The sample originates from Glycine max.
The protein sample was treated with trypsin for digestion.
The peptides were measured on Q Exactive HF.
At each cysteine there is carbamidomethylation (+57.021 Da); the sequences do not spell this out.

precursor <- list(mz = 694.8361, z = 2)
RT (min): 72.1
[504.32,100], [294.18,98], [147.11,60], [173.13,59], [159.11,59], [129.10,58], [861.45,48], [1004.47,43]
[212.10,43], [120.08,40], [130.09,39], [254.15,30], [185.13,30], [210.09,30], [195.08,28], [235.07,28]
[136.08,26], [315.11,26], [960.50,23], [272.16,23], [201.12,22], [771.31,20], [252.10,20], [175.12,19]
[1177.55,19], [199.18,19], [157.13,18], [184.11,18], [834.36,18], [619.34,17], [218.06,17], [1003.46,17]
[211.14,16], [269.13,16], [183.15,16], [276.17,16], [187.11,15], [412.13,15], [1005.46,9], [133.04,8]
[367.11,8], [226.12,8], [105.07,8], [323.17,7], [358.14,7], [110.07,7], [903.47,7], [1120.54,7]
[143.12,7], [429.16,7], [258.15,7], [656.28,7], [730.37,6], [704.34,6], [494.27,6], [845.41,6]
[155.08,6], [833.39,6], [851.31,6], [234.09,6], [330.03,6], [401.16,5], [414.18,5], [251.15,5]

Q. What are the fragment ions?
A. 504.32 y4 | 294.18 y2 | 147.11 y1 | 129.10 y1-H2O | 861.45 y7 | 212.10 b2 | 120.08 F immonium | 130.09 y1-NH3 | 195.08 b2-NH3 | 315.11 int. PGC | 960.50 y8 | 252.10 b3-NH3 | 1177.55 y10 | 184.11 a2 | 619.34 y5 | 218.06 int. GC | 211.14 int. PI | 269.13 b3 | 183.15 int. PI-CO | 276.17 y2-H2O | 412.13 b4-NH3 | 133.04 C(cam) immonium | 358.14 int. NQD | 1120.54 y9 | 429.16 b4 | 656.28 int. PGCVNQ | 730.37 y6-NH3 | 155.08 int. PG | 401.16 a4 | 414.18 int. PGCV

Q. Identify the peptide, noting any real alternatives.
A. NPGCVNQDPIFK
Assignment confidence: 99%
Close rivals: none